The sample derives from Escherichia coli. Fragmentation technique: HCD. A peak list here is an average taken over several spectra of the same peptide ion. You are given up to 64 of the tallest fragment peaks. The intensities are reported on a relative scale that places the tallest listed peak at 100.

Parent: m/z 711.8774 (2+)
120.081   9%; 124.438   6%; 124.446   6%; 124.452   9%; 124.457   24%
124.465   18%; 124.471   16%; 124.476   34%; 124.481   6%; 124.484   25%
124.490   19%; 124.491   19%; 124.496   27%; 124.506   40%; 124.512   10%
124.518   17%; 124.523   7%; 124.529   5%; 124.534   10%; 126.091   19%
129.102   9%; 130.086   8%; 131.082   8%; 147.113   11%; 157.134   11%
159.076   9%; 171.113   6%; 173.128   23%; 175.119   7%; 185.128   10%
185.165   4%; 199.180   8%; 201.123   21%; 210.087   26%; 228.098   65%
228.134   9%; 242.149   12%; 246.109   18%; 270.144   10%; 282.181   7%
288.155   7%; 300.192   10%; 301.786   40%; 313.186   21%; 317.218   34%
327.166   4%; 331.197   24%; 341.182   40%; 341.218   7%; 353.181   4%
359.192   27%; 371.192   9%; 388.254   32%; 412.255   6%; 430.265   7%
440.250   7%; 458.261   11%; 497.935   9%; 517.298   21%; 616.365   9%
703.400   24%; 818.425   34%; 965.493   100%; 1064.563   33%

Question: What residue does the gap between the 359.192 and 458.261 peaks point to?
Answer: The observed gap, 99.069, agrees with the residue mass of valine (V), 99.068.

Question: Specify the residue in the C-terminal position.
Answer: The residue is lysine (K).

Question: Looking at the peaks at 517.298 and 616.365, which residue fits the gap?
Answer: Spacing 99.067 -> valine (V), residue mass 99.068.

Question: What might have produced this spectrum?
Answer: ASSLVFDSVEAK[Acetyl]K
Chance of being right: 99%
Competing matches: nothing close

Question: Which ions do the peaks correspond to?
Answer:
120.081 immonium F
126.091 immonium K(ac)-NH3
129.102 y1-H2O
130.086 y1-NH3
131.082 a2
147.113 y1
159.076 b2
173.128 SL-CO internal
201.123 SL internal
228.098 b3-H2O
242.149 AK[Acetyl] internal
246.109 b3
270.144 SSL-H2O internal
288.155 SSL internal
300.192 y2-NH3
317.218 y2
331.197 a4
341.182 b4-H2O
353.181 EAK[Acetyl]-H2O internal
359.192 b4
371.192 EAK[Acetyl] internal
388.254 y3
430.265 a5
440.250 b5-H2O
458.261 b5
517.298 y4
616.365 y5
703.400 y6
818.425 y7
965.493 y8
1064.563 y9

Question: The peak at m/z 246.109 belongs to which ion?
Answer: The peak at m/z 246.109 belongs to b3, i.e. the first 3 residues (ASS), charge 1+.